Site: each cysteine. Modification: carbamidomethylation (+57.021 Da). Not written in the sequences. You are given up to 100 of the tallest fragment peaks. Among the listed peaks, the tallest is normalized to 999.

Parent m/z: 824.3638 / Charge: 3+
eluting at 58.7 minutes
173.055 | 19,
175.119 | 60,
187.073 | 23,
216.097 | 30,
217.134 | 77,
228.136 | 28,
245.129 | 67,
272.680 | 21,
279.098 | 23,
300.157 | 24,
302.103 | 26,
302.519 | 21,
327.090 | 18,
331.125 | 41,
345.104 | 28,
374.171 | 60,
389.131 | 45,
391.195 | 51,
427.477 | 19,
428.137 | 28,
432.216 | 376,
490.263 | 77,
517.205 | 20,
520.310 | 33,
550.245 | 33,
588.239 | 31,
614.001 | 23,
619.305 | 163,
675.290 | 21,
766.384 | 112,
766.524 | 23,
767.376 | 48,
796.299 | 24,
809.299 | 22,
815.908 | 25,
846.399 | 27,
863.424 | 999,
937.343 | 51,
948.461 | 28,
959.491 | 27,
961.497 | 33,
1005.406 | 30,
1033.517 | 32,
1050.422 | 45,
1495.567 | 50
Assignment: YDEGLDDEITGDDGIPFEVSER, probability 0.99
Mods: none
Calculated monoisotopic mass: 2470.0660 Da
Backbone bonds with an ion: 11 of 21
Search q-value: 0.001
Neutral mass: 2470.070 Da
Order taken from the database: Y1-D2, E3-E8, T10-D13, S20-E21
Fragment annotation: 175.12 [y1]; 391.20 [y3]; 490.26 [y4]; 619.31 [y5]; 766.38 [y6]; 863.42 [y7]; 432.22 [y7++]; 1033.52 [y9]; 279.10 [b2]; 937.34 [b8]; 1050.42 [b9]; 1495.57 [b14]; 374.17 [y3-NH3]; 846.40 [y7-NH3]; 959.49 [y8-NH3]; 173.06 [int GD]; 187.07 [int EG]; 217.13 [int PF-CO]; 245.13 [int PF]; 300.16 [int EGL]; 345.10 [int GDDG]; 389.13 [int TGDD]

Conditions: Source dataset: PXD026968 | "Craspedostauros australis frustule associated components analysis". Source organism: Craspedostauros australis. Experimental condition: material: frustule (cell wall) extract. Enzyme: trypsin. Instrument: Q Exactive HF.